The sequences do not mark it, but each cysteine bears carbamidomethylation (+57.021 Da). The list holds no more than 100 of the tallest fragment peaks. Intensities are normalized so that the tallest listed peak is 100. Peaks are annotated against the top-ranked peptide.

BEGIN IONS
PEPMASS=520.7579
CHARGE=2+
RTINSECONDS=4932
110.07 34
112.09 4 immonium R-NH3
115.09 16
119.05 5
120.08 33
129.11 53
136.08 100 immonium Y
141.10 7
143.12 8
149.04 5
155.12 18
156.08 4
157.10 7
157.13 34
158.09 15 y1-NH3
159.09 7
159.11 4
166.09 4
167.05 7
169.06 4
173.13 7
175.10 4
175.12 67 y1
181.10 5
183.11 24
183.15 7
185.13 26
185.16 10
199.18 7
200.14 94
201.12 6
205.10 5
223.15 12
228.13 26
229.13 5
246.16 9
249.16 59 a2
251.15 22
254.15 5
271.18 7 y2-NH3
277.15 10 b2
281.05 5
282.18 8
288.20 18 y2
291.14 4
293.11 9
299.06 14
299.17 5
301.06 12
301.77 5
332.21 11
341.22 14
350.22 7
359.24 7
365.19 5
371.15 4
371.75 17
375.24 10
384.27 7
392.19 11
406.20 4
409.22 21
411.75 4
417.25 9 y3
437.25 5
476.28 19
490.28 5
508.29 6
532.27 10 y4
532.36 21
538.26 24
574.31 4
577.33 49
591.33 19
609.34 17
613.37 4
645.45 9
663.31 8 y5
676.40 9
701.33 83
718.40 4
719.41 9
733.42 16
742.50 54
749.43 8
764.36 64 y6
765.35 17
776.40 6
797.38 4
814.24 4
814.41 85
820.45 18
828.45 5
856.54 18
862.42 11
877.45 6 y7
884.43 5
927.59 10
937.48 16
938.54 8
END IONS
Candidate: YITMDELR
Confidence: confident, 99%
Molecular formula: C45H73N11O15S; Cleavages seen: 7 of 7; Source protein: Alpha-actinin-1 (ACTN1, P12814); Residues: 842-849; Species: Homo sapiens; Neutral mass: 1039.501 Da; Cleavage: one end was not made by the enzyme; Stretches of unproven order: none

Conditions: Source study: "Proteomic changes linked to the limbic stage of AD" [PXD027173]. The analysed material came from Homo sapiens. Proteolysis was carried out with trypsin. Spectra were recorded on Q Exactive HF using HCD fragmentation.